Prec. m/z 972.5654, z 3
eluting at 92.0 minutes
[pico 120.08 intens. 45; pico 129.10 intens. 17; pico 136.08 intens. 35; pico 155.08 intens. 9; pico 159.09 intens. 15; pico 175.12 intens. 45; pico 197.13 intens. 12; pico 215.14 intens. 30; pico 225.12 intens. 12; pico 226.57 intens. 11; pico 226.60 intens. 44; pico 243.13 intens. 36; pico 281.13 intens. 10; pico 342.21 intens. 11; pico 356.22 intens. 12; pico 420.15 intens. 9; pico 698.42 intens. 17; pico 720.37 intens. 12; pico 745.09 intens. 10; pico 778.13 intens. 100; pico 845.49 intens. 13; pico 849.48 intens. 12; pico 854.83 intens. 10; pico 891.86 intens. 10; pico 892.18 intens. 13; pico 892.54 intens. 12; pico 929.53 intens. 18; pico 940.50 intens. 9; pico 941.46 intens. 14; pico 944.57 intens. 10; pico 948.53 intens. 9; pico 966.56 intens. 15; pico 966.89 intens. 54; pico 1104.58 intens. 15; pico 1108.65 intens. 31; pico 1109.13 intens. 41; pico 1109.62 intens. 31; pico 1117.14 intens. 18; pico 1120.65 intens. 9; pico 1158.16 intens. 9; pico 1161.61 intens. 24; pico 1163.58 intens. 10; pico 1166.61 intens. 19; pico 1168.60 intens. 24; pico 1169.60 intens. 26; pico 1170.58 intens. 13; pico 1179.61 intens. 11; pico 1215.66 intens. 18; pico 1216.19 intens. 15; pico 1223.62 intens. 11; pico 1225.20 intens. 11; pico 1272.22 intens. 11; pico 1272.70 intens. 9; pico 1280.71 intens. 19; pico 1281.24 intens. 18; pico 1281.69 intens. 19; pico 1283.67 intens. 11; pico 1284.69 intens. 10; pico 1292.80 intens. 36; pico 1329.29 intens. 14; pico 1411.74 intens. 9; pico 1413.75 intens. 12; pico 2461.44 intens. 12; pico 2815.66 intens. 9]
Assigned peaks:
175.12: y1 +R
1179.61: y10
1117.14: y19++
1280.71: y22++ +IDV
243.13: b2 +EI
356.22: b3 +I
1120.65: b19++
1108.65: y19-NH3++
1158.16: y20-NH3++
1215.66: y21-NH3++
1272.22: y22-NH3++
225.12: b2-H2O
1281.24: b23-NH3++
215.14: a2
966.56: precursor-H2O+++
966.89: precursor-NH3+++
342.21: internal IID
120.08: imm F
136.08: imm Y
159.09: imm W
Peptide call: EIIIDVPLASRIIFRGFIWPVAAYR [0.90]
Modified residues: none
Error: +5.4 ppm
Share of listed intensity explained: 37%
Order not shown by the fragments: E1-I2, I4-V6, P7-R15, G16-W19, P20-Y24

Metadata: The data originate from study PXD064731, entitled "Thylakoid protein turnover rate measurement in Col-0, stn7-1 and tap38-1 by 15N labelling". The sample originates from Arabidopsis thaliana. The protein sample was treated with trypsin for digestion. Instrument: Orbitrap Exploris 240, HCD.